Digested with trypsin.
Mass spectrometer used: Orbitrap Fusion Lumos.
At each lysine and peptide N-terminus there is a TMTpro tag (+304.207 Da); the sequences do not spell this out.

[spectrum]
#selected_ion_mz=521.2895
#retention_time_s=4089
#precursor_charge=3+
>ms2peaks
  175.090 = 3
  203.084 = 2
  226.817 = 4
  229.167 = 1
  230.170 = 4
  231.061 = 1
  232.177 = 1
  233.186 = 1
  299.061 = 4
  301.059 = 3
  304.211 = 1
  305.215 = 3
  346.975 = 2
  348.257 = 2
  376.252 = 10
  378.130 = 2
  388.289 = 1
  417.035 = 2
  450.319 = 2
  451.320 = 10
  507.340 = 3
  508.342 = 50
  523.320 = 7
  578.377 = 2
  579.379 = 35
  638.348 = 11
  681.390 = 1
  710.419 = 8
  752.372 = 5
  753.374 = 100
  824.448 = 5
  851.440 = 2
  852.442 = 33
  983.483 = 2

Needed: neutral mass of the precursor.
1560.847 Da, where the mass equals 3 times (m/z − 1.00728).

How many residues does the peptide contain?
9 amino acid residues.

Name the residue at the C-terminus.
Lysine, K.

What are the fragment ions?
753.374: b4, 508.342: y2, 579.379: y3, 852.442: b5, 638.348: b3, 376.252: b1, 451.320: y1, 710.419: y4, 523.320: b2, 824.448: a5, 175.090: int(MA-CO), 305.215: cleaved tag, 378.130: int(FDD), 203.084: int(MA), 983.483: b6, 348.257: a1, 231.061: int(DD)

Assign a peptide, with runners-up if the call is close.
#1 AFDDVMAGK (confident)

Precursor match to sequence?
m/z (calc) = 521.2895; error = 0.0 ppm.

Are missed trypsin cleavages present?
Missed sites: 0.

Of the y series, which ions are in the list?
y1, y2, y3 and y4.